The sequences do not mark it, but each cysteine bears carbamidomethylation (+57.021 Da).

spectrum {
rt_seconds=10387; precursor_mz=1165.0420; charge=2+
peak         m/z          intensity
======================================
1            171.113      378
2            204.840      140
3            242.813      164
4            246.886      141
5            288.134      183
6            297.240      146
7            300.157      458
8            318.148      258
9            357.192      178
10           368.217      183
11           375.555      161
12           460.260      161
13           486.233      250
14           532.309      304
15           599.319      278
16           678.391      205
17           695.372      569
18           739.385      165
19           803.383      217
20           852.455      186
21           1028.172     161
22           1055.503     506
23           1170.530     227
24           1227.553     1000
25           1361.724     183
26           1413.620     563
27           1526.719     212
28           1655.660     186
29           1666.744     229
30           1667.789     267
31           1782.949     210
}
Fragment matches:
y_5: 532.309
y_6 +Y: 695.372
y_10: 1055.503
y_11 +D: 1170.530
y_12 +G: 1227.553
y_13 +W: 1413.620
y_14 +I: 1526.719
b_2 +GL: 171.113
b_3 +E: 300.157
b_4 +W: 486.233
b_5 +L: 599.319
b_7 +GM(+15.99): 803.383
int LGM(+15.99): 318.148
int WLG: 357.192
Candidate sequences: {"GLEWLGM(+15.99)IWGDGSTDYNSALK": 0.99}
Mods: oxidation on M7
Error: -1.6 ppm
Matched intensity: 64%
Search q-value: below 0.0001
Neutral mass: 2328.069 Da
Residues whose order the peaks leave open: G1-L2, G6-M7, G12-D15, N17-K21

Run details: The proteins underwent trypsin digestion. Fragmentation was carried out by HCD, with Q Exactive HF as the instrument.